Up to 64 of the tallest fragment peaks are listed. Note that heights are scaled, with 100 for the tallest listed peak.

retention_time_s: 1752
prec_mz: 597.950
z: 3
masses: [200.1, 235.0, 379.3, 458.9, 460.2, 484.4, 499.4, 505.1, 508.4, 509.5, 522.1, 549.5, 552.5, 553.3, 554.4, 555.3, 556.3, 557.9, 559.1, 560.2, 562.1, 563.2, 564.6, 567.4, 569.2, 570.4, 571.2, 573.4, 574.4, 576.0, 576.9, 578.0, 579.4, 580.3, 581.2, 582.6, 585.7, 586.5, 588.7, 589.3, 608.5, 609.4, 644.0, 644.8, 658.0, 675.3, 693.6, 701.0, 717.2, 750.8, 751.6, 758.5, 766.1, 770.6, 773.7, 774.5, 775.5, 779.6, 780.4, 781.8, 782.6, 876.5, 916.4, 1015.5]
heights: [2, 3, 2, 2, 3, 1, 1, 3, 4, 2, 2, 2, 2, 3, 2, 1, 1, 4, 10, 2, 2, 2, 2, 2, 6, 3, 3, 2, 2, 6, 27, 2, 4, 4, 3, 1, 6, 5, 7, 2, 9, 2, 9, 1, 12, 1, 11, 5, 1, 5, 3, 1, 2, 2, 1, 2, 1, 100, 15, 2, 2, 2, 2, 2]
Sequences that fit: {"SM[Oxidation]GDAVTVVDEVH[Carbamidomethyl]GFR": "likely, 70%"}
Neutral mass: 1790.828 Da
Interpreted peaks:
b2	235.0
y3	379.3
b5-H2O	460.2
y8²⁺	508.4
y9²⁺	557.9
b6-H2O	559.1
b6-H2O isotope	560.2
y4	573.4
y10²⁺	608.5
y11²⁺	658.0
y12²⁺	693.6
y14²⁺	779.6
y7	916.4
y8	1015.5

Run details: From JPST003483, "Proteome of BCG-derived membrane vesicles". Species of origin: Mycobacterium tuberculosis variant bovis BCG. The proteomes of membrane vesicles (extracellular vesicles) from Mycobacterium bovis BCG were compared between two culture conditions: static culture in Sauton's medium, used for vaccine production, and planktonic culture in Mueller-Hinton II broth. Two samples came from each condition. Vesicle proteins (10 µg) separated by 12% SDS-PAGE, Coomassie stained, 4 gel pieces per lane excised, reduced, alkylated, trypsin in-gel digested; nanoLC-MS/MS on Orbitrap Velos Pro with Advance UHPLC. Experimental condition: strain: BCG; material: membrane vesicles; extract: SDS-PAGE in-gel tryptic digest. Digestion of the proteins employed trypsin. Run on LTQ Orbitrap Velos Pro. The fragment scans are low resolution (about ±0.5 m/z).